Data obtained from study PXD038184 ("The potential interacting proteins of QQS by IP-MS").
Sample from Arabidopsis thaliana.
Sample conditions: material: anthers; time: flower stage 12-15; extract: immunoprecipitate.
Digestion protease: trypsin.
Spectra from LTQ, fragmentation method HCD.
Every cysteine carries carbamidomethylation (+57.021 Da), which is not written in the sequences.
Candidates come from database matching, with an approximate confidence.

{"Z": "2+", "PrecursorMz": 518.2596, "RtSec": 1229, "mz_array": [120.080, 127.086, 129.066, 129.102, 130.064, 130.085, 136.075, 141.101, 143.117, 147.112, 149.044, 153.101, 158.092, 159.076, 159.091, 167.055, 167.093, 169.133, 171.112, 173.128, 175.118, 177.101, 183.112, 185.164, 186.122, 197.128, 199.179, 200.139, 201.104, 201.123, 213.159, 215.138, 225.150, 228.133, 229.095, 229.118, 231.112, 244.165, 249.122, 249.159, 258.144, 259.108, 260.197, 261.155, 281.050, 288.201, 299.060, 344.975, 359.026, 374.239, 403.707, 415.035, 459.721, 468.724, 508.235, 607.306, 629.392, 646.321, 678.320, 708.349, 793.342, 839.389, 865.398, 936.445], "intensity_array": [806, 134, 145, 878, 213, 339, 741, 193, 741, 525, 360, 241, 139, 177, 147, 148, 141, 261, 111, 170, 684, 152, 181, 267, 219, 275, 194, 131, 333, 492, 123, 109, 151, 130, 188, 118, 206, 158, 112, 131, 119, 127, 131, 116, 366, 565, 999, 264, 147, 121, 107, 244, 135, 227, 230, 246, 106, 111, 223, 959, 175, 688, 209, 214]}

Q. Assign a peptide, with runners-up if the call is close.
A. VPMTVMAMR
Assignment confidence: very strong

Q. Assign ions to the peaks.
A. 175.118 (y1 +R), 508.235 (y4 +MAM), 607.306 (y5 +V), 708.349 (y6 +T), 839.389 (y7 +M), 936.445 (y8 +P), 468.724 (y8^2+), 197.128 (b2 +VP), 158.092 (y1-NH3), 459.721 (y8-H2O^2+), 169.133 (a2)

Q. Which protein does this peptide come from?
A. Beta-D-xylosidase 1 (BXL1, Q9FGY1), residues 593 to 601; it is shared, with other genes numbering 3.

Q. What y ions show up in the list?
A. y1, y4, y5, y6, y7 and y8.